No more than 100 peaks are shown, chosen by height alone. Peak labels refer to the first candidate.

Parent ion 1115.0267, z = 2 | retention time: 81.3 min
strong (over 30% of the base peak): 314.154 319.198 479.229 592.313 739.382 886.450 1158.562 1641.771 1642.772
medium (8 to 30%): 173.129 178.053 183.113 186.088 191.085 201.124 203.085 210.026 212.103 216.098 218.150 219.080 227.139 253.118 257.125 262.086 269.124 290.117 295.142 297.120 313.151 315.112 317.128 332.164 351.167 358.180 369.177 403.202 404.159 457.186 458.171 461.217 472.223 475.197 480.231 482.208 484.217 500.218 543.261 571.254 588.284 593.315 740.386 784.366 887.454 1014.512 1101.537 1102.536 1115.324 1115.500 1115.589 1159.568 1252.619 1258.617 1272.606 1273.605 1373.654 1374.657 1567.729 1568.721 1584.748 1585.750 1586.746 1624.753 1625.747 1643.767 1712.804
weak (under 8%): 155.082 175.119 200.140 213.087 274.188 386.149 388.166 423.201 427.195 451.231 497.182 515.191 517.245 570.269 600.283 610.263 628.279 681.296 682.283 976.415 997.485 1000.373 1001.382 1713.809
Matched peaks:
* 155.082 = internal GP
* 173.129 = a2
* 183.113 = b2-H2O
* 186.088 = internal AN
* 191.085 = internal SM-CO
* 200.140 = y2-H2O
* 201.124 = b2
* 203.085 = internal MA
* 212.103 = internal PN
* 216.098 = internal NT
* 218.150 = y2
* 219.080 = internal SM
* 257.125 = internal ANA
* 262.086 = internal C[+57.0215]T
* 269.124 = internal GPN
* 290.117 = internal SMA
* 295.142 = internal FF
* 313.151 = internal PNT
* 314.154 = b3-H2O
* 317.128 = internal MAN
* 319.198 = y3
* 332.164 = b3
* 388.166 = internal MANA
* 403.202 = b4
* 404.159 = internal SMAN
* 423.201 = internal QFF
* 427.195 = internal PNTN
* 461.217 = y4-H2O
* 479.229 = y4
* 480.231 = y4 isotope
* 484.217 = internal PNTNG
* 500.218 = b5-NH3
* 517.245 = b5
* 570.269 = b6-H2O
* 571.254 = b6-NH3
* 588.284 = b6
* 592.313 = y5
* 593.315 = y5 isotope
* 628.279 = b7-NH3
* 739.382 = y6
* 740.386 = y6 isotope
* 784.366 = y14-NH3 2+
* 886.450 = y7
* 887.454 = y7 isotope
* 997.485 = y8-NH3
* 1014.512 = y8
* 1101.537 = y9
* 1102.536 = y9 isotope
* 1158.562 = y10
* 1159.568 = y10 isotope
* 1272.606 = y11
* 1273.605 = y11 isotope
* 1373.654 = y12
* 1374.657 = y12 isotope
* 1567.729 = y14-NH3
* 1568.721 = y14-NH3 isotope
* 1584.748 = y14
* 1585.750 = y14 isotope
* 1586.746 = y14 2nd isotope
* 1624.753 = y15-NH3
* 1625.747 = y15-NH3 isotope
* 1641.771 = y15
* 1642.772 = y15 isotope
* 1643.767 = y15 2nd isotope
* 1712.804 = y16
* 1713.809 = y16 isotope
Ranking:
* LSMANAGPNTNGSQFFIC[+57.0215]TAK	0.99
Modifications: carbamidomethylation on C18; Theoretical neutral mass: 2228.0354 Da; Precursor mass error: +1.5 ppm; Intensity explained: 79%; Residues whose order the peaks leave open: L1-S2, P8-N9, A20-K21

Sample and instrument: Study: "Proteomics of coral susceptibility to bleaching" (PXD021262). Cleaved with trypsin. Fragmentation: HCD; instrument: Q Exactive.